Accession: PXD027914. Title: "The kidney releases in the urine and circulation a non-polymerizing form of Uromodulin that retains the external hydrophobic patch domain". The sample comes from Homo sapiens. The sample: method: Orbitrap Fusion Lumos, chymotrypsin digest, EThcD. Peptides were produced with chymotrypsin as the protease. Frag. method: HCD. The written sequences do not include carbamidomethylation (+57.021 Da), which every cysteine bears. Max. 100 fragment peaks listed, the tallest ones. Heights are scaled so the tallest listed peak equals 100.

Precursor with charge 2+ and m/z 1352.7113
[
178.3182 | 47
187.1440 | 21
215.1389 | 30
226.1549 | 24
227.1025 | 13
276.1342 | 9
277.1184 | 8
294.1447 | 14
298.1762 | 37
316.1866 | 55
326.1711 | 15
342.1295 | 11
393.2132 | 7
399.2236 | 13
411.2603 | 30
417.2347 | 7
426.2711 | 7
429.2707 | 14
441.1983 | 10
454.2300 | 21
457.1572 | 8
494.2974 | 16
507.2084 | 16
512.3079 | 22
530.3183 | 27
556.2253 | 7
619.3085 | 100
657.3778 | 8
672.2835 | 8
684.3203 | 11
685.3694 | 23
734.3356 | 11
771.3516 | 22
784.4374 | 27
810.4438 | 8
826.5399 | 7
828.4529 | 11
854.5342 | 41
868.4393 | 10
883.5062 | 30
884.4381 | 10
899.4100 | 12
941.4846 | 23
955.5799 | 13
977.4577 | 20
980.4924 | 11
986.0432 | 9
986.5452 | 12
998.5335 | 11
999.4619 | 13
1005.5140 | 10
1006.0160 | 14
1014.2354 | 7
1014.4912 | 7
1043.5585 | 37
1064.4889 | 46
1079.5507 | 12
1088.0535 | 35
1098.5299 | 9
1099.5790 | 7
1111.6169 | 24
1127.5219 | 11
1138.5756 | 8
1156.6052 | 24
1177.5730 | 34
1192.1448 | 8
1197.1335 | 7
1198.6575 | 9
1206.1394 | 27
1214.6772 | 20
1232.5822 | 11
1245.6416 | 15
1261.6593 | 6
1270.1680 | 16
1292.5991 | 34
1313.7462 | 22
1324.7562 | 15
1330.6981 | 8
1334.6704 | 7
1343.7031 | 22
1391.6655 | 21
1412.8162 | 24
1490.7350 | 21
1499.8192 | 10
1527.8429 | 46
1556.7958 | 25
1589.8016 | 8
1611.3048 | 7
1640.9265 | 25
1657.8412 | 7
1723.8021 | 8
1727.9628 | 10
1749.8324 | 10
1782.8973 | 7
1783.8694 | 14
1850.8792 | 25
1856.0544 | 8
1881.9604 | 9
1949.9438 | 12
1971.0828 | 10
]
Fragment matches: 187.1440: a2 | 215.1389: b2 | 226.1549: int PK | 227.1025: int PE | 276.1342: y2-H2O | 277.1184: y2-NH3 | 294.1447: y2 | 298.1762: b3-H2O | 316.1866: b3 | 326.1711: int PEV | 342.1295: int DPE | 393.2132: y3 | 411.2603: b4-H2O | 426.2711: int TPKV | 429.2707: b4 | 441.1983: int DPEV | 454.2300: int PEVQ | 457.1572: int DDPE | 512.3079: b5-H2O | 530.3183: b5 | 619.3085: y5 | 657.3778: b12++ | 685.3694: int PKVTCV | 734.3356: y6 | 826.5399: a8 | 854.5342: b8 | 955.5799: b9 | 977.4577: y8 | 986.0432: b18++ | 986.5452: b18++ 13C | 1043.5585: b19++ | 1064.4889: y9 | 1088.0535: y19++ | 1138.5756: y20++ | 1156.6052: b21++ | 1177.5730: y10 | 1197.1335: b22-H2O++ | 1206.1394: b22++ | 1214.6772: b11 | 1245.6416: y22++ | 1261.6593: b23-NH3++ | 1270.1680: b23++ | 1292.5991: y11 | 1313.7462: b12 | 1343.7031: parent-H2O++ | 1391.6655: y12 | 1412.8162: b13 | 1490.7350: y13 | 1527.8429: b14 | 1589.8016: y14 | 1640.9265: b15 | 1727.9628: b16 | 1749.8324: y15 | 1850.8792: y16 | 1856.0544: b17 | 1949.9438: y17 | 1971.0828: b18
Assignment: TITLTPKVTCVVVDISKDDPEVQF
ID confidence: 99%
Elemental formula: C120H198N28O40S
Theoretical neutral mass: 2703.4041 Da
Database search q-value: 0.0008